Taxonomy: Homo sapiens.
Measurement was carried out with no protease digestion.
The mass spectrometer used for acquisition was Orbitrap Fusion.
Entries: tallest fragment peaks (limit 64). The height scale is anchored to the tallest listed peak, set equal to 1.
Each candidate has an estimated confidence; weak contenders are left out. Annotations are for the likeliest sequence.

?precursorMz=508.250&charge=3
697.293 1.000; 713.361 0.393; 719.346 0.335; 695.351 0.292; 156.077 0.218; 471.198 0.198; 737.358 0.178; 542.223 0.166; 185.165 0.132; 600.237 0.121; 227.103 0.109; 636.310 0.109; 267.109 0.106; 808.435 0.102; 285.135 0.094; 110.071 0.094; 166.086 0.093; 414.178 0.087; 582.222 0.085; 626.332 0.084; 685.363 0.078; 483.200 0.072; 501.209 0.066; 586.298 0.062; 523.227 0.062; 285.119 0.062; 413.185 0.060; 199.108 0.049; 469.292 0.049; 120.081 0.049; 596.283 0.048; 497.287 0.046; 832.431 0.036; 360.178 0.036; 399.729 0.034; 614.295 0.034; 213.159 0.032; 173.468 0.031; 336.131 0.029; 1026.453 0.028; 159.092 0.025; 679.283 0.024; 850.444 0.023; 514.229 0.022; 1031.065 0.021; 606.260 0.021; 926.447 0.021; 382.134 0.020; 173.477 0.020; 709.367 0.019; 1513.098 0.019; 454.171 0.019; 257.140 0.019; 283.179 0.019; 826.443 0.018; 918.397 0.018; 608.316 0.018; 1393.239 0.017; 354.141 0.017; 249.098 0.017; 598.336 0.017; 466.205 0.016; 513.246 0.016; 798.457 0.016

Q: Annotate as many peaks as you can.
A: y1 (156.077), y2 (285.119), y3 (471.198), y4 (600.237), y5 (697.293), y8 (1026.453), b2 (213.159), b4 (497.287), b5 (626.332), b6 (713.361), b7 (826.443), y2-H2O (267.109), y5-H2O (679.283), b5-H2O (608.316), b6-H2O (695.351), b7-H2O (808.435), a2 (185.165), a4 (469.292), a5 (598.336), a6 (685.363), int PE-CO (199.108), int PE (227.103), int FH-CO (257.140), int FH (285.135), int HES-H2O (336.131), int HES (354.141), int PEW (413.185), int FHE (414.178), int FHES (501.209), int VFHE (513.246), int PEWE (542.223), imm(H) (110.071), imm(F) (120.081), imm(W) (159.092)

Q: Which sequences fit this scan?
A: LVFHESIPEWEH
Match confidence: confident
Close rivals: none in contention

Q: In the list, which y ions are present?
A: y1, y2, y3, y4, y5 and y8.